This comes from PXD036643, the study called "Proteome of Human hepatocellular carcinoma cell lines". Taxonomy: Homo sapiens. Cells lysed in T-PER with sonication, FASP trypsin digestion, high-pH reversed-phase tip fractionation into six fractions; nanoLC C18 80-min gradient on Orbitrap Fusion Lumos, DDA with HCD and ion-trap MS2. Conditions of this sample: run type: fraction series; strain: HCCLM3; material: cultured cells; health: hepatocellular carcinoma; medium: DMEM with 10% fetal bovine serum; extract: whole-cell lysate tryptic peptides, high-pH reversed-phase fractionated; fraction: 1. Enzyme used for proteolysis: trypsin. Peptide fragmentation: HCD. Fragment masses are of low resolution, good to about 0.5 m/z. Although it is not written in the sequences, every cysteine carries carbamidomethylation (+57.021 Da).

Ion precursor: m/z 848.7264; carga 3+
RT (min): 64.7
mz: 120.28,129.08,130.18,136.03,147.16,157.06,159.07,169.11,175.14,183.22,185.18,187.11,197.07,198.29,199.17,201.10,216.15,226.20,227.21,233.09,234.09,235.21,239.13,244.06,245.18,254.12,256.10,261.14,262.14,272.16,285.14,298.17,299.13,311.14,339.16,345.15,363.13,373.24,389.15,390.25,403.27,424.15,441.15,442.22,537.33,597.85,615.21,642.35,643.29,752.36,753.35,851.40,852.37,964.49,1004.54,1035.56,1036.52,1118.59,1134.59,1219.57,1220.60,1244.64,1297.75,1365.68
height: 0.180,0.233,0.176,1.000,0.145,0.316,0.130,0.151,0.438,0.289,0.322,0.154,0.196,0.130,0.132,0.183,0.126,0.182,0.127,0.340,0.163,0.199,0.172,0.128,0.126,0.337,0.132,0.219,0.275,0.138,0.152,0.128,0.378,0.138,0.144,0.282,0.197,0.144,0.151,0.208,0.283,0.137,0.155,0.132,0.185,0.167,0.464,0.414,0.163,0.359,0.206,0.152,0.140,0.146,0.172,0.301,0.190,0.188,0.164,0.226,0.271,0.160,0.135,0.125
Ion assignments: none
Top candidate: no reliable match